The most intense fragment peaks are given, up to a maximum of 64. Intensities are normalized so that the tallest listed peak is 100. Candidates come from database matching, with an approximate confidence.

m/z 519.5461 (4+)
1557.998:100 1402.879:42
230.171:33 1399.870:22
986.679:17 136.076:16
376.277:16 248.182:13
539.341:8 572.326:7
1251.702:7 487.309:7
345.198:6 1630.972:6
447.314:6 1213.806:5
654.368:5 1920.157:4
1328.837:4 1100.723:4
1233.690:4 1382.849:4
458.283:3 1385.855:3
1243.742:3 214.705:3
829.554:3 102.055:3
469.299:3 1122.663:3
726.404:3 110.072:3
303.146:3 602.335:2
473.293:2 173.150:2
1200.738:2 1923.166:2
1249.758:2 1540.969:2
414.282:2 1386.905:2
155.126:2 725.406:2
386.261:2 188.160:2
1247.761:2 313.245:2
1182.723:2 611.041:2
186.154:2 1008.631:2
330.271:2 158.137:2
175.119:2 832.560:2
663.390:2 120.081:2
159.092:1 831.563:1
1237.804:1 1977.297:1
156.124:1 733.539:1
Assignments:
- y1 +K[+229.1629], 376.277
- y2 +Y, 539.341
- y3 +D, 654.368
- y4 +A, 725.406
- b2 +EK[+229.1629], 487.309
- b6, 1251.702
- b2-H2O, 469.299
- b6-H2O, 1233.690
- a1, 102.055
- Y immonium, 136.076
- tag ion, 230.171
Suggested sequence: EK[+229.1629]YEK[+229.1629]DVADYK[+229.1629]
How sure: 0.98
PTMs: a TMT 6/10/11-plex tag on K2, a TMT 6/10/11-plex tag on K5 and a TMT 6/10/11-plex tag on K11; Calculated monoisotopic mass: 2074.1555 Da; Mass error: -0.1 ppm; Cleavages seen: 6 of 10; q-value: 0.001; Protein match: High mobility group protein B3 (HMGB3, O15347); Position in protein: 151-161; Taxon: Homo sapiens

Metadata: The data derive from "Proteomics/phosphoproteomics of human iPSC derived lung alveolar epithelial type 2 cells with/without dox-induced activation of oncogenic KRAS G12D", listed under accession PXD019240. Sample species: Homo sapiens. Experimental condition: strain: iPSC line with NKX2-1 GFP and SFTPC tdTomato reporters; material: iPSC-derived alveolar epithelial type 2 cells; genotype: doxycycline-inducible KRAS G12D in AAVS1; extract: whole proteome; tmt mix: doxycycline vs vehicle. The protease used was trypsin. Run on Q Exactive HF-X. Multiply charged fragments may be listed at their singly charged m/z, since the data were charge-deconvoluted.